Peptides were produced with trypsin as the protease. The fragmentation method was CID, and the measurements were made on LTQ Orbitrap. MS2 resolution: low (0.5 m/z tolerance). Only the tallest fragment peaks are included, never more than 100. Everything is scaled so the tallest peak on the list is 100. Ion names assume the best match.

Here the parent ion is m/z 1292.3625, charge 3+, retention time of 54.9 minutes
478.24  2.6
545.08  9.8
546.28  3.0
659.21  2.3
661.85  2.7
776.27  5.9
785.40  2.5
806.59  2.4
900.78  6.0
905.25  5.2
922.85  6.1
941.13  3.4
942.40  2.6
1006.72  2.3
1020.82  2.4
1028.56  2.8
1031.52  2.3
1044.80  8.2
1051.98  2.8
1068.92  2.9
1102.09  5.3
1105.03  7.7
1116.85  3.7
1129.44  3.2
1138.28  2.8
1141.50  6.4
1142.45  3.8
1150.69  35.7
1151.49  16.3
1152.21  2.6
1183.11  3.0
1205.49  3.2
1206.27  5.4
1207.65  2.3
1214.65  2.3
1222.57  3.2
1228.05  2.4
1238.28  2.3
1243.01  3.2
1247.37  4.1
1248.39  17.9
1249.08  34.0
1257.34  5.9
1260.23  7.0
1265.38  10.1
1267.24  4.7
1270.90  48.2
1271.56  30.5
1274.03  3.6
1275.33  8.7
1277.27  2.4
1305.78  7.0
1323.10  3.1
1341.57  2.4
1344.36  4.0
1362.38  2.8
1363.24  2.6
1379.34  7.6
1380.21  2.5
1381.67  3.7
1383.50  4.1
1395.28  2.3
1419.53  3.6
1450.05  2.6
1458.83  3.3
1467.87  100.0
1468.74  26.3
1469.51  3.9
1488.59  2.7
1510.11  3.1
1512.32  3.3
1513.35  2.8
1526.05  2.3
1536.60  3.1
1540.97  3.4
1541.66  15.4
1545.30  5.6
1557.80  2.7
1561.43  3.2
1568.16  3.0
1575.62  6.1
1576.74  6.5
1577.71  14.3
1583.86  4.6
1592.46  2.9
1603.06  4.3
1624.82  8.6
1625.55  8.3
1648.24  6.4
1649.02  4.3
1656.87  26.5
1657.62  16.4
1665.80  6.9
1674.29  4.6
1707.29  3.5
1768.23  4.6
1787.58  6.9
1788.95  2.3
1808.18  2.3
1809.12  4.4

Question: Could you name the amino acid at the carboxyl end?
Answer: It is lysine (K).

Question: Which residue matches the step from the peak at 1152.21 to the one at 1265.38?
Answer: Between the peaks lies a gap of 113.17, matching leucine or isoleucine (L/I), for which the residue mass is 113.08.

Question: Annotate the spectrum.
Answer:
545.08	y5
1270.90	y11
1044.80	y19²⁺
1150.69	y21²⁺
1249.08	y23²⁺
1305.78	y24²⁺
1467.87	y27²⁺
1541.66	y28²⁺
1576.74	y29²⁺
941.13	b9
1152.21	b11
1265.38	b12
1379.34	b13
1575.62	b15
1787.58	b17
1665.80	b31²⁺
1808.18	b34²⁺
1247.37	b12-H2O
1656.87	y30²⁺ or b31-H2O²⁺
1380.21	b13 13C

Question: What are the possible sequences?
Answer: GGFTTVC(cam)AM(ox)PNLNPVPDTADKFAAIQQLIKDTAIIK (prob. 90%)

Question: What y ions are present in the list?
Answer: y5, y11, y19, y21, y23, y24, y27, y28 and y29.

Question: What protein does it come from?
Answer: Dihydroorotase (pyrC, A0A2T5IL28), residues 85 to 120.